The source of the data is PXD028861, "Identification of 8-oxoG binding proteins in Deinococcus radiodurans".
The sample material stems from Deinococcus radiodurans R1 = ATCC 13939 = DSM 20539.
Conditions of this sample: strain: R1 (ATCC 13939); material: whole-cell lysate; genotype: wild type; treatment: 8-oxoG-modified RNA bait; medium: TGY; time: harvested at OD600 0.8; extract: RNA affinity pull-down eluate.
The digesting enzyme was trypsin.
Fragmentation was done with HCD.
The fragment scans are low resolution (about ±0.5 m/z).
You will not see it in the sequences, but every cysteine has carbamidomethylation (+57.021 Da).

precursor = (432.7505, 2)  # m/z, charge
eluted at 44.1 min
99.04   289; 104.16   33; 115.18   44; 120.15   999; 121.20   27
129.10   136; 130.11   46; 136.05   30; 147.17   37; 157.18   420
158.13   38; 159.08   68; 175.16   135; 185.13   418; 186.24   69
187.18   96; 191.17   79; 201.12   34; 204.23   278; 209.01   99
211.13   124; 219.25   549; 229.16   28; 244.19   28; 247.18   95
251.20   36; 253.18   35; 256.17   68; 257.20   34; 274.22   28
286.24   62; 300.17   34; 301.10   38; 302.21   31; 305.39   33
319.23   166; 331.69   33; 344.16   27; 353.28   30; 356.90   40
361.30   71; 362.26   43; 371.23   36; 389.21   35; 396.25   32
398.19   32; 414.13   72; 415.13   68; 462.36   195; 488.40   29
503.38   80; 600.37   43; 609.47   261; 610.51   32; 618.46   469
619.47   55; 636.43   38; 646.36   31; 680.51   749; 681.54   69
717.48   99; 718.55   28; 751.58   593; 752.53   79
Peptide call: IAAFTSVR
Confidence: confident, 99%
Formula: C39H65N11O11 | Calculated mass: 863.4865 Da | Error: -0.1 ppm | Intensity explained: 50% | Backbone bonds with an ion: 7 of 7 | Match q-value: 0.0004 | Source protein: CTP synthase (pyrG, Q9RU23) | Residues: 224-231 | Order not shown by the fragments: none
Identified fragments: 175.16 is y(1)+ | 274.22 is y(2)+ | 361.30 is y(3)+ | 462.36 is y(4)+ | 609.47 is y(5)+ | 680.51 is y(6)+ | 751.58 is y(7)+ | 185.13 is b(2)+ | 157.18 is a(2)+ | 120.15 is imm F | 610.51 is y(5)+ 13C | 681.54 is y(6)+ 13C | 752.53 is y(7)+ 13C